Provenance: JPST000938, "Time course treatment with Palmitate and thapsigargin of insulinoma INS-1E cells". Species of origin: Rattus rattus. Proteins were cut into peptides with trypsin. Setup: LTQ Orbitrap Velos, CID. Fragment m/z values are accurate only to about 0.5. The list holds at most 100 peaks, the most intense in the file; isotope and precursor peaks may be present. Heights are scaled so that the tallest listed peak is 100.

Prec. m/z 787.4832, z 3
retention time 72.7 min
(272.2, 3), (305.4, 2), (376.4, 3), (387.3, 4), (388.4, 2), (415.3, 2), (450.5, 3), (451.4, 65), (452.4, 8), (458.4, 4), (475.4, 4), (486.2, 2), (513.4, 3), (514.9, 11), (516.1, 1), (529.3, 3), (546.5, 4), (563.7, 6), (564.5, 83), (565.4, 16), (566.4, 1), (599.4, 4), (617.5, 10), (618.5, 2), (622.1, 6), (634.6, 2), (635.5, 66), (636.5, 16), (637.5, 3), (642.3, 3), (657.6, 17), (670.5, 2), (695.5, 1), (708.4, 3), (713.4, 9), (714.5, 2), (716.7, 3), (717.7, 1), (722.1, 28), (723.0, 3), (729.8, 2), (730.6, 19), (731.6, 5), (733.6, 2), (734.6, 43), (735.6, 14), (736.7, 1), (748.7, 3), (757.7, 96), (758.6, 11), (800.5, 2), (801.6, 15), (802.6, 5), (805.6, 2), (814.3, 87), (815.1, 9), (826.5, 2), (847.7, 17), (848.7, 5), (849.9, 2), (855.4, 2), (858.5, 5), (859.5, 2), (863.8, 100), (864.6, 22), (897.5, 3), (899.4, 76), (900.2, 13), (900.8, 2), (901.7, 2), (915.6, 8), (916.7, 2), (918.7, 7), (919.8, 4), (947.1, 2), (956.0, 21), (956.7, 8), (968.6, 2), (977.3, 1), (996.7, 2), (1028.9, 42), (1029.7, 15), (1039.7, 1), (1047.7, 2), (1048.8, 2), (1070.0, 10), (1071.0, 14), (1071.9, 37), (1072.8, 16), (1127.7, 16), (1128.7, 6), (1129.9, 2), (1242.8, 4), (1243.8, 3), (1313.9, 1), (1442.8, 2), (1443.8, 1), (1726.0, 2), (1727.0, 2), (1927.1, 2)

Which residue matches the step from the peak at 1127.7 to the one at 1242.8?
Peak-to-peak difference 115.1; matches aspartate (D), residue mass 115.0.

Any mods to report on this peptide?
Yes, this peptide has an iTRAQ 8-plex tag on the N-terminus and an iTRAQ 8-plex tag on K19.

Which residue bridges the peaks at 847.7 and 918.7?
Taking the difference yields 71.0, in agreement with alanine (A), residue mass 71.0.

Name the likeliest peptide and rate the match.
- [+304.2054]-AVAAIAGGLVDAEALVALK[+304.2054], probability 99%

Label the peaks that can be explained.
451.4	y1
564.5	y2
635.5	y3
734.6	y4
847.7	y5
918.7	y6
1047.7	y7
376.4	b1
475.4	b2
730.6	b5
801.6	b6
858.5	b7
915.6	b8
1028.9	b9
514.9	b9^2
1127.7	b10
1242.8	b11
622.1	b11^2
1313.9	b12
657.6	b12^2
722.1	b13^2
757.7	b14^2
814.3	b15^2
1726.0	b16
863.8	b16^2
899.4	b17^2
956.0	b18^2
716.7	y4-H2O
748.7	b14-H2O^2
617.5	b4 or y9^2
452.4	y1 13C
565.4	y2 13C
636.5	y3 13C
717.7	y4-H2O 13C
731.6	b5 13C
735.6	y4 13C
802.6	b6 13C
848.7	y5 13C
859.5	b7 13C
916.7	b8 13C
919.8	y6 13C
1128.7	b10 13C
1243.8	b11 13C
1727.0	b16 13C

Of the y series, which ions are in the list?
y1, y2, y3, y4, y5, y6 and y7.

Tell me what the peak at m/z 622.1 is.
The ion observed at m/z 622.1 is b11^2. It represents the first 11 residues (AVAAIAGGLVD), charge 2+.